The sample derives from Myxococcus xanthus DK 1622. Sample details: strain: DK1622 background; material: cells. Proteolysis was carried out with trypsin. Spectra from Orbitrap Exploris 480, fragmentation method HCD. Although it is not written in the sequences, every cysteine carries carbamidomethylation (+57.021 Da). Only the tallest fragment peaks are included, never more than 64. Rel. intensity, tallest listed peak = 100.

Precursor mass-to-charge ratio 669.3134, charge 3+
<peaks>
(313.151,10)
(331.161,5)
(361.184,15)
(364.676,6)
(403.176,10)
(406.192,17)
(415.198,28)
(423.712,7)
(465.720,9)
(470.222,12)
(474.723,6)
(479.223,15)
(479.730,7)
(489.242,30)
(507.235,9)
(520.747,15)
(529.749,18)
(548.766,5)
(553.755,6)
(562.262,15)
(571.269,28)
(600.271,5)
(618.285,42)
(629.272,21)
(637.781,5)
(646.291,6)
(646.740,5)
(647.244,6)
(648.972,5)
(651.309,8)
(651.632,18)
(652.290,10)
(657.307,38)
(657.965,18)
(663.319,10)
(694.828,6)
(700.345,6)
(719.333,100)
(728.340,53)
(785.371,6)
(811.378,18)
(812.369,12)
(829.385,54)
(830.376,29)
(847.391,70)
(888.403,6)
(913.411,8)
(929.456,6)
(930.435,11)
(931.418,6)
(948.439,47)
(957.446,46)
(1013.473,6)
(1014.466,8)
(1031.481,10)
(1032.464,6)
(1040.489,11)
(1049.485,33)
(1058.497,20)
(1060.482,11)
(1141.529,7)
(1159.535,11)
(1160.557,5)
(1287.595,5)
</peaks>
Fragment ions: 313.15 (internal-TQT-H2O) | 331.16 (internal-TQT) | 361.18 (y3) | 364.68 (b6 2+) | 403.18 (b3) | 406.19 (b7-H2O 2+) | 415.20 (b7 2+) | 465.72 (y8-H2O 2+) | 470.22 (b8-H2O 2+) | 474.72 (y8 2+) | 479.22 (b8 2+) | 489.24 (y4) | 520.75 (b9-H2O 2+) | 529.75 (b9 2+) | 571.27 (b10-H2O 2+) | 600.27 (y5-H2O) | 618.29 (y5) | 629.27 (b5) | 694.83 (b12 2+) | 700.35 (a6) | 719.33 (y6) | 728.34 (b6) | 811.38 (b7-H2O) | 812.37 (b7-NH3) | 829.39 (b7) | 847.39 (y7) | 929.46 (a8) | 930.44 (y8-H2O) | 931.42 (y8-NH3) | 948.44 (y8) | 957.45 (b8) | 1031.48 (y9-H2O) | 1032.46 (y9-NH3) | 1040.49 (b9-H2O) | 1049.49 (y9) | 1058.50 (b9) | 1141.53 (b10-H2O) | 1159.54 (b10) | 1287.60 (b11)
Peptide matches:
1. MDRPEVTQTTQTEQEGR (0.99)
Modified residues: none
Molecular formula: C79H132N26O33S
Calculated mass: 2004.9171 Da
Matched intensity: 76%
Bonds covered: 11 of 16
Protein: Sigma-54 dependent transcriptional regulator, Fis family (MXAN_4899, Q1D2R7)
Species: Myxococcus xanthus